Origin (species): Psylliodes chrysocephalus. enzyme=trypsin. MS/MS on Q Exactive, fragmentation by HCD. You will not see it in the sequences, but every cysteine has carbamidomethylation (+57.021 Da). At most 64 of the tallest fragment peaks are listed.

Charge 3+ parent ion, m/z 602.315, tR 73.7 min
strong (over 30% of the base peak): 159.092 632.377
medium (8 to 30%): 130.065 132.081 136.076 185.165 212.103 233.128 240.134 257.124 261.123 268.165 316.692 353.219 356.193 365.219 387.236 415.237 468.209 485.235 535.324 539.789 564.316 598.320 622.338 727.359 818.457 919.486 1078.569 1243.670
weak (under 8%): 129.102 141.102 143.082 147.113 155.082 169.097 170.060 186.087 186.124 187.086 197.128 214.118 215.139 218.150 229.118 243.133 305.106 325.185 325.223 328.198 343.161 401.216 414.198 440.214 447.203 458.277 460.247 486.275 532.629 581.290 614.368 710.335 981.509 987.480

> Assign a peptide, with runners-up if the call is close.
AANVEIEPYWPGLFAK (confidence 0.99)

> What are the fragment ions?
129.10 [y1-H2O], 136.08 [imm. Y], 143.08 [b2], 147.11 [y1], 155.08 [internal PG], 159.09 [imm. W], 186.09 [internal AN], 186.12 [internal NV-CO], 214.12 [internal NV], 215.14 [internal EI-CO], 218.15 [y2], 229.12 [internal VE], 233.13 [internal PY-CO], 243.13 [internal EI], 257.12 [b3], 261.12 [internal PY], 268.17 [y5++], 316.69 [y6++], 328.20 [a4], 343.16 [internal NVE], 356.19 [b4], 365.22 [y3], 401.22 [y7-NH3++], 414.20 [internal ANVE], 447.20 [internal PYW], 468.21 [b5-NH3], 485.24 [b5], 486.28 [internal PGLFA], 535.32 [y5], 539.79 [y9++], 581.29 [b6-NH3], 598.32 [b6], 632.38 [y6], 710.34 [b7-NH3], 727.36 [b7], 818.46 [y7], 981.51 [y8], 987.48 [b9], 1078.57 [y9]

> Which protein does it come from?
Large ribosomal subunit protein P1 (PSYICH_LOCUS11176, A0A9P0D725), residues 34 to 49.

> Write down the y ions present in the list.
y1, y2, y3, y5, y6, y7, y8 and y9.